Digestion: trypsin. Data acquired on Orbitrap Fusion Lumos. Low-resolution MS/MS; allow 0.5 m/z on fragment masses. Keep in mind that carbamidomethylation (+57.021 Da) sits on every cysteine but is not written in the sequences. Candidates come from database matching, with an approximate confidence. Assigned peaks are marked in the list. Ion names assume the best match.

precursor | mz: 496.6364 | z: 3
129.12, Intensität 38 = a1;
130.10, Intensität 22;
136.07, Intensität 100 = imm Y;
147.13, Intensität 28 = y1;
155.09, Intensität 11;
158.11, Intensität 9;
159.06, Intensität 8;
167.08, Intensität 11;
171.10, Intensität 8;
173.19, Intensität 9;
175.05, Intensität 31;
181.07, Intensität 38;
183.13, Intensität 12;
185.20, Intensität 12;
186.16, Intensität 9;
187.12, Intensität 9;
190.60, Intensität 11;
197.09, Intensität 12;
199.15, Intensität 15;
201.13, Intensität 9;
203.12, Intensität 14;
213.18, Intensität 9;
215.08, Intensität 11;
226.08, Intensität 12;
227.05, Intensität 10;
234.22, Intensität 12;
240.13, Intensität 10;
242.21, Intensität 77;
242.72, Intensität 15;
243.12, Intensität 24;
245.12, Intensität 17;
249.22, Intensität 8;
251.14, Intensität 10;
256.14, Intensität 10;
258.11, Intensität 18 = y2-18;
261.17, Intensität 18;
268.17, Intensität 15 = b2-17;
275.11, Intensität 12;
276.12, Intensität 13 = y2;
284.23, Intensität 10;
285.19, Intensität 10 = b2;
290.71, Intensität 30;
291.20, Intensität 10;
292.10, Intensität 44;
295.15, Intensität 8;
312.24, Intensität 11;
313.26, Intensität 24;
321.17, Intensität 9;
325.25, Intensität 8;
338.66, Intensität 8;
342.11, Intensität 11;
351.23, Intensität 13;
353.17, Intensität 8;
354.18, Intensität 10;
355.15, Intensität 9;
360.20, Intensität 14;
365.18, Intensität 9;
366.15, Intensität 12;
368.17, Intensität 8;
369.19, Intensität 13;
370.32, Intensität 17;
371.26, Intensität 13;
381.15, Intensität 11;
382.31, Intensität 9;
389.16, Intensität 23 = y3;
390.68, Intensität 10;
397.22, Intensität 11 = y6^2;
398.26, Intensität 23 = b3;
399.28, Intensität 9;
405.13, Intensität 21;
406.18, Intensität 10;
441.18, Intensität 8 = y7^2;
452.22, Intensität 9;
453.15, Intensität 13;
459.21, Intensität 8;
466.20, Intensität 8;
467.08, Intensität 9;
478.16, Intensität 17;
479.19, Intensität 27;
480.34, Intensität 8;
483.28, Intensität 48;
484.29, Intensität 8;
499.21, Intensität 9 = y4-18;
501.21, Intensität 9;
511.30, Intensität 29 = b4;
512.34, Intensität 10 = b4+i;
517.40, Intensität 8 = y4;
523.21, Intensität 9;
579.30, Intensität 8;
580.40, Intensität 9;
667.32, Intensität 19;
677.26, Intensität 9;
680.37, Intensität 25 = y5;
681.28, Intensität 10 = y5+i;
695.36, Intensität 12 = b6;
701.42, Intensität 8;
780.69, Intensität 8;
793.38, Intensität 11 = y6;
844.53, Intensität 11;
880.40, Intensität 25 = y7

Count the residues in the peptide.
A total of 12 residues.

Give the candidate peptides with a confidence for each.
RKLLPSLYQLEK
How sure: 0.99

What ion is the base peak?
That peak, m/z 136.07, is imm Y: the immonium ion of tyrosine.

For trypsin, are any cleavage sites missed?
2, namely after R1 and K2.